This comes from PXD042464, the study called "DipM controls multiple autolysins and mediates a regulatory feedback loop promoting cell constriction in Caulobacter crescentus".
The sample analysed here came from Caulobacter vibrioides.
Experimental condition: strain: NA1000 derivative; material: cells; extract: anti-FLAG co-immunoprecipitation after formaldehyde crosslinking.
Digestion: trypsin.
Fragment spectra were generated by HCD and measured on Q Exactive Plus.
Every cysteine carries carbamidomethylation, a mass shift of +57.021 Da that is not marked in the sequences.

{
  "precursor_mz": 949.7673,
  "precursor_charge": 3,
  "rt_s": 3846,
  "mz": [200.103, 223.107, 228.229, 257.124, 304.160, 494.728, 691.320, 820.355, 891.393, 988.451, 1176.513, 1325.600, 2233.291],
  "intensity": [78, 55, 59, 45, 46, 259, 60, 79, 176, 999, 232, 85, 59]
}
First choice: AQGFNVLHPMGWDAFGMPAENAAMER [0.90]
Mods: none; Theoretical neutral mass: 2846.2727 Da; Intensity explained: 88%; Bonds covered: 8 of 25; Source protein: Leucine--tRNA ligase (leuS, B8GW27); Position in protein: 68-93; Precursor neutral mass: 2846.280 Da; Stretches of unproven order: A1-Q2, F4-F15, G16-M17, N21-M24, E25-R26
Fragment assignments: b2 200.103, b3 257.124, y2 304.160, y9++ 494.728, y6 691.320, y7 820.355, y8 891.393, y9 988.451, y11 1176.513